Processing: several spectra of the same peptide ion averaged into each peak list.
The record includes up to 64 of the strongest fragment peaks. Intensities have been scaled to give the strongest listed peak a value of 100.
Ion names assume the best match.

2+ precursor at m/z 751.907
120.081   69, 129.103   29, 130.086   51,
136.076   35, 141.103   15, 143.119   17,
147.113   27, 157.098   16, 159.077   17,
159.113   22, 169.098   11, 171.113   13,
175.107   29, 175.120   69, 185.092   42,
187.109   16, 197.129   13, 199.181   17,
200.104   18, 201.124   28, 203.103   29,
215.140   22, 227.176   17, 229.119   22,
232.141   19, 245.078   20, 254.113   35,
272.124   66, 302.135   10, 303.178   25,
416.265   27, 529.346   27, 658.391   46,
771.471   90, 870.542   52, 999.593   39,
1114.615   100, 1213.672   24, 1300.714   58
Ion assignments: 175.120 is y_1 +R | 232.141 is y_2 +G | 303.178 is y_3 +A | 416.265 is y_4 +L | 529.346 is y_5 +L | 658.391 is y_6 +E | 771.471 is y_7 +L | 870.542 is y_8 +V | 999.593 is y_9 +E | 1114.615 is y_10 +D | 1213.672 is y_11 +V | 1300.714 is y_12 +S | 203.103 is b_2 +TT | 185.092 is b_2-H2O | 272.124 is b_3-H2O | 175.107 is a_2 | 159.113 is SV-CO internal | 169.098 is SV-H2O internal | 187.109 is SV internal | 199.181 is LL-CO internal | 201.124 is EV-CO internal | 227.176 is LL internal | 229.119 is EV internal | 245.078 is DE internal | 302.135 is SVD internal
Best hit: TTSVDEVLELLAGR
Confidence in the match: high
Modifications: none
Formula: C64H111N17O24
Calculated monoisotopic mass: 1501.7988 Da
Share of listed intensity explained: 71%
Protein match: PTS system mannitol-specific EIICBA component (mtlA, P00550)
Position in protein: 623-636
Protein's organism: Escherichia coli
Order taken from the database: none

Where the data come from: This one is from Escherichia coli. The technique used to fragment the peptides was HCD.